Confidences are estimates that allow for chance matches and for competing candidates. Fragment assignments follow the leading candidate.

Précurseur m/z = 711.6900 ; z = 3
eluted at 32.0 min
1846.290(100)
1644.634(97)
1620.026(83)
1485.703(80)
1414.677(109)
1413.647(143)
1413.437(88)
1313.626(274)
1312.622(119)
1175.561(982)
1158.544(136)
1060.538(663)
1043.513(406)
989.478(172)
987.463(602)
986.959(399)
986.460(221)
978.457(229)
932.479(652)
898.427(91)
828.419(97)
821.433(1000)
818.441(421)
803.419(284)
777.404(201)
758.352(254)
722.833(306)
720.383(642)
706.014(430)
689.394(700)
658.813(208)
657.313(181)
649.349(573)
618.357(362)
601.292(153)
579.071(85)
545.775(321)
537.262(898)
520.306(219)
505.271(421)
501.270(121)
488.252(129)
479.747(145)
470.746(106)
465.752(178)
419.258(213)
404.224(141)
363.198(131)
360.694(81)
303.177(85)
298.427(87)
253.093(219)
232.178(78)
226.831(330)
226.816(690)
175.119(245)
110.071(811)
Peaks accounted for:
- y(1)+ +R, 175.119
- y(3)+ +GA, 303.177
- y(4)+ +T, 404.224
- y(5)+ +T, 505.271
- y(6)+ +L, 618.357
- y(7)+ +A, 689.394
- y(8)+ +E, 818.441
- y(9)+ +N, 932.479
- y(10)+ +Q, 1060.538
- y(11)+ +D, 1175.561
- y(12)+ +H, 1312.622
- b(1)+ +(+304.21)-N, 419.258
- b(2)+ +T, 520.306
- b(3)+ +E, 649.349
- b(4)+ +A, 720.383
- b(5)+ +T, 821.433
- b(6)++ +H, 479.747
- b(7)++ +D, 537.262
- b(8)++ +Q, 601.292
- b(10)++ +NE, 722.833
- b(11)++ +A, 758.352
- y(5)-NH3+, 488.252
- y(10)-NH3+, 1043.513
- y(11)-NH3+, 1158.544
- b(5)-H2O+, 803.419
- b(6)-H2O++, 470.746
- precursor-NH3+++, 706.014
- HD internal, 253.093
- immonium H, 110.071
Top candidate: (+304.21)-NTEATHDQNEALTTGAR
P(correct): 0.99
Molecular formula: C80[13C]7H142N26[15N]2O34
Error: +2.9 ppm
Intensity explained: 68%
Cleavages seen: 15 of 16
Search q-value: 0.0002
Order not fixed by the main ion series: G15-A16

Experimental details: The protease here was trypsin. Run on Orbitrap Fusion Lumos.